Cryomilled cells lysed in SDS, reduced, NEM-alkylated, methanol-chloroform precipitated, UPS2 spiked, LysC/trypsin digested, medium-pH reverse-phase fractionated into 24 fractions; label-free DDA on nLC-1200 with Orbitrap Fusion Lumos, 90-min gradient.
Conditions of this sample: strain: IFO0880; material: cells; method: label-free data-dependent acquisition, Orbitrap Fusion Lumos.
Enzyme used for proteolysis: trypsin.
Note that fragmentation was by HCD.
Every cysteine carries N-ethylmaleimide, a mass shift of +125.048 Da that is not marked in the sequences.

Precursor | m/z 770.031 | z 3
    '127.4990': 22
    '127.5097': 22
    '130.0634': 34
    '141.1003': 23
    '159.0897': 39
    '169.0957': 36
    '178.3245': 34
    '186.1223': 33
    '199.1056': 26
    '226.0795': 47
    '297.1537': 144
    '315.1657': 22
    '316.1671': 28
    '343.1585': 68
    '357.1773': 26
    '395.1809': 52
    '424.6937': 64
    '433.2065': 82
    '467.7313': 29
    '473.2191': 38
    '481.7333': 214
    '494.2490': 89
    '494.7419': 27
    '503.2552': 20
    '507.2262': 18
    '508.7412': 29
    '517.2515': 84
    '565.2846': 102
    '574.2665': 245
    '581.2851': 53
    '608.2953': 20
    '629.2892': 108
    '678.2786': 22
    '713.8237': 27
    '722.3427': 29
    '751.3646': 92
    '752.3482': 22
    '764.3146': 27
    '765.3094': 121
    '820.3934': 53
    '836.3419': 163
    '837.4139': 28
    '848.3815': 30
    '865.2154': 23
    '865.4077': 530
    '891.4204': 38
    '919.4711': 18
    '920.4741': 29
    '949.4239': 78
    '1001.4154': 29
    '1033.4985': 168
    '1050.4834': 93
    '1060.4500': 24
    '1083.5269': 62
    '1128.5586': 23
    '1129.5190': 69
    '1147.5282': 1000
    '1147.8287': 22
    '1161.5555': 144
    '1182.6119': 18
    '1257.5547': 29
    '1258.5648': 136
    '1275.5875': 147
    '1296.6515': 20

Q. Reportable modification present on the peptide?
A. The answer is no.

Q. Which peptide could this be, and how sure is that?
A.
  AWHVAWNPAQPTLASCSTDK: almost certain

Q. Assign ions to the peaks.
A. 678.2786 -> y5, 765.3094 -> y6, 836.3419 -> y7, 949.4239 -> y8, 1050.4834 -> y9, 1147.5282 -> y10, 574.2665 -> y10^2, 1275.5875 -> y11, 722.3427 -> y13^2, 395.1809 -> b3, 494.2490 -> b4, 565.2846 -> b5, 751.3646 -> b6, 865.4077 -> b7, 433.2065 -> b7^2, 481.7333 -> b8^2, 1033.4985 -> b9, 517.2515 -> b9^2, 1161.5555 -> b10, 581.2851 -> b10^2, 1129.5190 -> y10-H2O, 1258.5648 -> y11-NH3, 629.2892 -> y11-H2O^2, 713.8237 -> y13-NH3^2, 848.3815 -> b7-NH3, 424.6937 -> b7-NH3^2, 473.2191 -> b8-NH3^2, 508.7412 -> b9-NH3^2, 837.4139 -> a7, 141.1003 -> int PA-CO, 169.0957 -> int PA, 199.1056 -> int PT, 297.1537 -> int PAQ, 159.0897 -> imm. W

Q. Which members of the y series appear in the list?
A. y5, y6, y7, y8, y9, y10, y11 and y13.

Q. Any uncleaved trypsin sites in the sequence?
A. The peptide contains none.